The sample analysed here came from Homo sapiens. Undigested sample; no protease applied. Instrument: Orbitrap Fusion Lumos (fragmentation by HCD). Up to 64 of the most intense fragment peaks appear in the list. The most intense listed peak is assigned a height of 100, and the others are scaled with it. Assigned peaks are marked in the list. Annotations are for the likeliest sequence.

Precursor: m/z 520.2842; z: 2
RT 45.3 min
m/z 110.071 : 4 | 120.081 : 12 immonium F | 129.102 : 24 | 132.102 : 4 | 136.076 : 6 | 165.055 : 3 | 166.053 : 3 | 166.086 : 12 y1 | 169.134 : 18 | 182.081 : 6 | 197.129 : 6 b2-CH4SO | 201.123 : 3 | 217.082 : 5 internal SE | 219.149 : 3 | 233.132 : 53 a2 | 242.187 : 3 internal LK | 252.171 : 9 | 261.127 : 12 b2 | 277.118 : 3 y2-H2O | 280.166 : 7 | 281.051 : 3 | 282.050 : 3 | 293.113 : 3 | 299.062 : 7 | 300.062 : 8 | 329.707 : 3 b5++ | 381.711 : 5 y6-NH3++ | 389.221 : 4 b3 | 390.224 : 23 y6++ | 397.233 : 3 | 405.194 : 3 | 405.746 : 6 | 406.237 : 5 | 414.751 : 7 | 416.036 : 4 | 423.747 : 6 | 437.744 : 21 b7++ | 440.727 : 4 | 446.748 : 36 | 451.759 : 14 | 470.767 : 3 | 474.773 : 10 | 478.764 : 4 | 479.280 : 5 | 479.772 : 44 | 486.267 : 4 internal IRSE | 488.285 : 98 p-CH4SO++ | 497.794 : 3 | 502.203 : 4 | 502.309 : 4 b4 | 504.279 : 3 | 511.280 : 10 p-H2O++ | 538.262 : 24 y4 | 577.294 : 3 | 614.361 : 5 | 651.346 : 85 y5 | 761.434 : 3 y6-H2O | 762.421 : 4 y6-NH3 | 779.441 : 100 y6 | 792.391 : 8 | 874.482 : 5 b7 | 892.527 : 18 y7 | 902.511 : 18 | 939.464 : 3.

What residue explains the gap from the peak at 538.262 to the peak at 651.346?
Peak-to-peak difference 113.084; matches leucine or isoleucine (L/I), residue mass 113.084.

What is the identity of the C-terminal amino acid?
F = phenylalanine.

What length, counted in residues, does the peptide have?
8 residues in total.

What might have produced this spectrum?
#1 M(+15.99)LKIRSEF | 0.99

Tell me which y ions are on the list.
y1, y4, y5, y6 and y7.

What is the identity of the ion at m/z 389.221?
You are looking at b3 at m/z 389.221, which corresponds to the first 3 residues (MLK), charge 1+.

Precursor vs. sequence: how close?
Expected m/z 520.2839; deviation +0.6 ppm.